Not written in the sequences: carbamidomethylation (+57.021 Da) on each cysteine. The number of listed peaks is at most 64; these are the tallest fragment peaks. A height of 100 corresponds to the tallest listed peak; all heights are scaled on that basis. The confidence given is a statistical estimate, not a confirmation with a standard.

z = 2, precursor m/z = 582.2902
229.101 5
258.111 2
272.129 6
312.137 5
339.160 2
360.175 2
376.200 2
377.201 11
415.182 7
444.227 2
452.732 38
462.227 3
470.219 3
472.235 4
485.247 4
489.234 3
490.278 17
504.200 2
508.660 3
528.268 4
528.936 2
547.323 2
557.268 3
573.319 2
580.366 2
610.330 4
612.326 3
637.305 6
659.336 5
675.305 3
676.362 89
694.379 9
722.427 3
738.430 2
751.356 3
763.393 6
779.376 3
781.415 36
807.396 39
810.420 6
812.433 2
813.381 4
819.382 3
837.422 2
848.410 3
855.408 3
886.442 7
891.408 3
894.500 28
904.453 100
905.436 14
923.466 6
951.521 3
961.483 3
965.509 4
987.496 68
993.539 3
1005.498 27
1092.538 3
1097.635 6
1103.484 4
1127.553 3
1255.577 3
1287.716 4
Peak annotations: 229.101 int(PM); 339.160 b4-H2O; 360.175 y3-NH3; 377.201 y3; 415.182 int(PMW); 452.732 y7++; 490.278 y4; 528.268 int(PMWL); 659.336 y5-NH3; 676.362 y5; 807.396 y6; 904.453 y7; 987.496 y8-H2O; 1005.498 y8; 1092.538 y9
Peptide matches:
- ASTPMWLMAR | confident, 99%
PTMs: none
Chemical formula: C51H82N14O13S2
Theoretical neutral mass: 1162.5627 Da
Precursor error: +2.7 ppm
Explained intensity: 63%
Precursor neutral mass: 1162.566 Da

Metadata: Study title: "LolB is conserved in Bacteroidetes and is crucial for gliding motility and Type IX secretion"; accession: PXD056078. Sample from Flavobacterium johnsoniae. The proteins underwent trypsin digestion. For these measurements the instrument was timsTOF Pro.